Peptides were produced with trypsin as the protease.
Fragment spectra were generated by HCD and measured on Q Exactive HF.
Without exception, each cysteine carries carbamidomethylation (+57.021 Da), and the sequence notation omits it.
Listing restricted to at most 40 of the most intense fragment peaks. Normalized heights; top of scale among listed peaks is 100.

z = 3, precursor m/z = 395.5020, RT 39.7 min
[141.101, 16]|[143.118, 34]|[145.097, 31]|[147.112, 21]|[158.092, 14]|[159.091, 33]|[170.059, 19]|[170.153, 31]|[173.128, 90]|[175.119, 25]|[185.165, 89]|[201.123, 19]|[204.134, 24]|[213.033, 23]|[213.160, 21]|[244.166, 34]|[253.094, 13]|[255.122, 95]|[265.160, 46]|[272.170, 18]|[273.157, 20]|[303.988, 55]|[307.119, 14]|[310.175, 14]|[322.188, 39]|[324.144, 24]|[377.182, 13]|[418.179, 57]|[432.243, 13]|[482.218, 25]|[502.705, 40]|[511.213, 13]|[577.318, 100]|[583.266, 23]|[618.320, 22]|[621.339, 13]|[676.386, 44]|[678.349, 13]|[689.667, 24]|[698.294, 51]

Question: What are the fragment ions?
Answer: [(175.12, "y1 +R"), (322.19, "y2 +F"), (482.22, "y3 +C"), (583.27, "y4 +T"), (698.29, "y5 +D"), (418.18, "y6++ +H"), (158.09, "y1-NH3"), (502.71, "y7-NH3++"), (159.09, "immonium W")]

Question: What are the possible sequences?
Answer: YWHDTCFR (prob. 99%)

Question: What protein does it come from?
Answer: Four and a half LIM domains 1 (FHL1, A0A3Q1LZP8), residues 109 to 116.

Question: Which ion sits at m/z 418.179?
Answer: You are looking at y6++ at m/z 418.179, which corresponds to the last 6 residues (HDTCFR), charge 2+.